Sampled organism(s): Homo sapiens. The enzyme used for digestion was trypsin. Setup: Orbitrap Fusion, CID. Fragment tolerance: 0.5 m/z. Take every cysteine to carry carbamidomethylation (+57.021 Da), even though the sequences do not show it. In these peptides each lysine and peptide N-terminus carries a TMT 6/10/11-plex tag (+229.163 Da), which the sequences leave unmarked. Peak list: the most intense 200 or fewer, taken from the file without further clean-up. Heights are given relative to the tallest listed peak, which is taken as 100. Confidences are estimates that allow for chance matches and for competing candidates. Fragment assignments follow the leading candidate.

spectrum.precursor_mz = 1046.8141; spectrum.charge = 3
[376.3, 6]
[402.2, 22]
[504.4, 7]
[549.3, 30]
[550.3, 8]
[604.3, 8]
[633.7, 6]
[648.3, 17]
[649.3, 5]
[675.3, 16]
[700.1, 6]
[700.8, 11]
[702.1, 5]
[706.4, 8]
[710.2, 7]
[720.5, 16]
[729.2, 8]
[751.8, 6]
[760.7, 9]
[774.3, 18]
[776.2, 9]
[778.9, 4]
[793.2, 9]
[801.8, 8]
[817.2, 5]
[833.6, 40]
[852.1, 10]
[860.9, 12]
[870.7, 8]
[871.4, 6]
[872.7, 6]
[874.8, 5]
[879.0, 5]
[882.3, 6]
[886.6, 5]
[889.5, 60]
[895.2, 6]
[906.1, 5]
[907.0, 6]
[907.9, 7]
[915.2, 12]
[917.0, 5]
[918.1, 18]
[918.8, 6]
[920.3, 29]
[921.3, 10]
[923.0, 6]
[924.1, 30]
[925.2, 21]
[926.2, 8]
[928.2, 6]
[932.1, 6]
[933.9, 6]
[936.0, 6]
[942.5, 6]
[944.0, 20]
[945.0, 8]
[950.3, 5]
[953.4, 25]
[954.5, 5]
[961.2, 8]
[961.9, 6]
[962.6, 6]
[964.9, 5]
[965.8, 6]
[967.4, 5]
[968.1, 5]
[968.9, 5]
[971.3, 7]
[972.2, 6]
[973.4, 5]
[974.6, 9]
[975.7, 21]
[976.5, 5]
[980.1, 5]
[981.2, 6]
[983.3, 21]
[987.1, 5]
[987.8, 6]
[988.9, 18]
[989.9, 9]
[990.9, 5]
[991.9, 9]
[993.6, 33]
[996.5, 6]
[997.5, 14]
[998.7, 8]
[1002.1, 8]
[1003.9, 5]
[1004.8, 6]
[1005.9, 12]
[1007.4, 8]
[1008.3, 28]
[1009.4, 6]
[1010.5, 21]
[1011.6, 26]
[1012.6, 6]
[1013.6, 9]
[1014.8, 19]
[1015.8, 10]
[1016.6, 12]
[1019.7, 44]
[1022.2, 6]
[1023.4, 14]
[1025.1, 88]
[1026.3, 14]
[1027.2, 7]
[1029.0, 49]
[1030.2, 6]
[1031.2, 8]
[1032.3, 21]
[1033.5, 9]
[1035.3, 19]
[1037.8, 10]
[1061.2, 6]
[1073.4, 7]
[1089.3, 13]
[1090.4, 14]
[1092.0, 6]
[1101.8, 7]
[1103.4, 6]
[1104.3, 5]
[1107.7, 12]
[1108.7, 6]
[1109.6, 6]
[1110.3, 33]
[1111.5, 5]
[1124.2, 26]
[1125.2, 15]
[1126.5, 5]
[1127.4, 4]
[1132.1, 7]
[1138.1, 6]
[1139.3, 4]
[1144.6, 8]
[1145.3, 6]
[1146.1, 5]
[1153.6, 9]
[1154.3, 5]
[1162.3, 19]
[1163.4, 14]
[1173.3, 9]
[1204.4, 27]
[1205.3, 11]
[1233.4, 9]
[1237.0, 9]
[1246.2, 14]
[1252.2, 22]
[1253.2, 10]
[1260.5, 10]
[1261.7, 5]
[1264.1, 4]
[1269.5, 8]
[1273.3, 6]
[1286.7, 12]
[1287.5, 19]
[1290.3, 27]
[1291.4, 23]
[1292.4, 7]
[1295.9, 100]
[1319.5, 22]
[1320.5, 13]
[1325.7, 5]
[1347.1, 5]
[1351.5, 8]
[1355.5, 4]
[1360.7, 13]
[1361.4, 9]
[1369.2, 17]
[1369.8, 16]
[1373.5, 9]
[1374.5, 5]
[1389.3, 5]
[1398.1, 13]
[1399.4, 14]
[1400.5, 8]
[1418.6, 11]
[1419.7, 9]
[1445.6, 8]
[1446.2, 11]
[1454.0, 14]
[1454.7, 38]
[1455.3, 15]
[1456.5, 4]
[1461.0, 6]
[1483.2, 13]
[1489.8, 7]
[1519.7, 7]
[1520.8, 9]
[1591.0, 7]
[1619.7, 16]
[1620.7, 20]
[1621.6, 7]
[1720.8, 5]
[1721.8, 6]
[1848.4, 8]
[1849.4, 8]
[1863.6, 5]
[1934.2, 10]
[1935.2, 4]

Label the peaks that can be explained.
402.2 y4, 549.3 y5 +F, 648.3 y6 +V, 776.2 y7 +Q, 833.6 y8 +G, 920.3 y9 +S, 1162.3 y11 +NQ, 1233.4 y12 +A, 1290.3 y13 +G, 1418.6 y14 +Q, 1519.7 y15 +T, 760.7 y15^2+, 870.7 y17^2+ +GY, 944.0 y18^2+ +M(+15.99), 1008.3 y19^2+ +Q, 1260.5 y24^2+, 793.2 b5, 924.1 b6 +M, 1124.2 b8 +SL, 1399.4 b10 +QM(+15.99), 1456.5 b11 +G, 1619.7 b12 +Y, 860.9 b13^2+ +T, 953.4 b15^2+ +QG, 988.9 b16^2+ +A, 1110.3 b18^2+ +NQ, 1153.6 b19^2+ +S, 1246.2 b21^2+ +GQ, 1295.9 b22^2+ +V, 1369.2 b23^2+ +F, 1454.0 b25^2+ +GL, 550.3 y5 isotope, 649.3 y6 isotope, 921.3 y9 isotope, 925.2 b6 isotope, 1125.2 b8 isotope, 1163.4 y11 isotope, 1291.4 y13 isotope, 1400.5 b10 isotope, 1419.7 y14 isotope, 1620.7 b12 isotope

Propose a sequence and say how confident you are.
CDNSSMSLQM(+15.99)GYTQGANQSGQVFGLGR (secure)

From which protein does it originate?
Calponin-2 (CNN2, Q99439), residues 240 to 266.

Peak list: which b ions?
b5, b6, b8, b10, b11, b12, b13, b15, b16, b18, b19, b21, b22, b23 and b25.

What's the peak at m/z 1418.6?
That peak, m/z 1418.6, is y14: the last 14 residues (QGANQSGQVFGLGR), charge 1+.

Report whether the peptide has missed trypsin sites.
No missed sites.